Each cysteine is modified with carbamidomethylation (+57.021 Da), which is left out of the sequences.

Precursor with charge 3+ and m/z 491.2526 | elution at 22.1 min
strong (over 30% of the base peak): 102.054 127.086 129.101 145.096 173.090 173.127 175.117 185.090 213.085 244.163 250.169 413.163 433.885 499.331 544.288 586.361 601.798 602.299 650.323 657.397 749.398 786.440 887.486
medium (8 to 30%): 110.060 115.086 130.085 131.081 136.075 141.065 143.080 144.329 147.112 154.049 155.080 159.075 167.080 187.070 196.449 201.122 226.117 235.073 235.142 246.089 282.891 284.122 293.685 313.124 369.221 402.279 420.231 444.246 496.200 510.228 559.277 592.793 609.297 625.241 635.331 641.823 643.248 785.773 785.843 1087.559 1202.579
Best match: ATPDAETEASPVKR
Confidence: 99%
Other possibilities: nothing close
PTMs: none
Formula: C61H102N18O24
Calculated monoisotopic mass: 1470.7314 Da
Precursor error: +3.1 ppm
Intensity explained: 65%
Bond coverage: 10 of 13
Observed mass: 1470.736 Da
Termini: one end was not made by the enzyme
Ions assigned: 102.054 (imm E); 131.081 (AS-CO internal); 141.065 (AS-H2O internal); 145.096 (a2); 155.080 (b2-H2O); 159.075 (AS internal); 167.080 (SP-H2O internal); 173.090 (b2); 175.117 (y1); 185.090 (SP internal); 187.070 (DA internal); 213.085 (PD internal); 250.169 (y4(2+)); 284.122 (PDA internal); 293.685 (y5(2+)); 402.279 (y3); 413.163 (PDAE internal); 433.885 (y12(3+)); 444.246 (y8(2+)); 499.331 (y4); 544.288 (y10(2+)); 586.361 (y5); 592.793 (y11-H2O(2+)); 601.798 (y11(2+)); 602.299 (y11(2+)+i); 643.248 (PDAETE internal); 650.323 (y12(2+)); 657.397 (y6); 786.440 (y7); 887.486 (y8); 1087.559 (y10); 1202.579 (y11)

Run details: The sample was prepared from Sparus aurata. The proteins had been digested by trypsin. Instrument | Q Exactive.